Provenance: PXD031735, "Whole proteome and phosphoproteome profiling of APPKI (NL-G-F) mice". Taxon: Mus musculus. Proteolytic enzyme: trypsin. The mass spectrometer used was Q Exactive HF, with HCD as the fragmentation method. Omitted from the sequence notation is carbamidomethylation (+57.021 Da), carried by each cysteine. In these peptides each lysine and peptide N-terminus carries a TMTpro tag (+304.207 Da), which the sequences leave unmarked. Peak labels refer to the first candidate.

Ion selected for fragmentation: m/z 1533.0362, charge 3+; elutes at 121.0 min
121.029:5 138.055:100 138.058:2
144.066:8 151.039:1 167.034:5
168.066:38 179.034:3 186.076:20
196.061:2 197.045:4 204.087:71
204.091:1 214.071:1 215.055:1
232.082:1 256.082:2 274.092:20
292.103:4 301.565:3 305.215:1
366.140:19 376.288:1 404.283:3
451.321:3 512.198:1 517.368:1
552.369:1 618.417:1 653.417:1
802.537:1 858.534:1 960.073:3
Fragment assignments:
y1 +K	451.321
y2 +T	552.369
y3 +T	653.417
b1 +V	404.283
b2 +L	517.368
b3 +T	618.417
b5 +LA	802.537
a1	376.288
ox HexNAc fragment	138.055
ox HexNAc fragment	144.066
ox HexNAc-2H2O	168.066
ox HexNAc-H2O	186.076
ox HexNAc	204.087
ox HexHexNAc	366.140
Y0++	858.534
Y1++	960.073
whole tag	305.215
Best hit: VLTLANFTTK carrying about 2880 Da of N-glycan of unsettled composition, taking the precursor as the M+1 isotope peak (confidence 90%)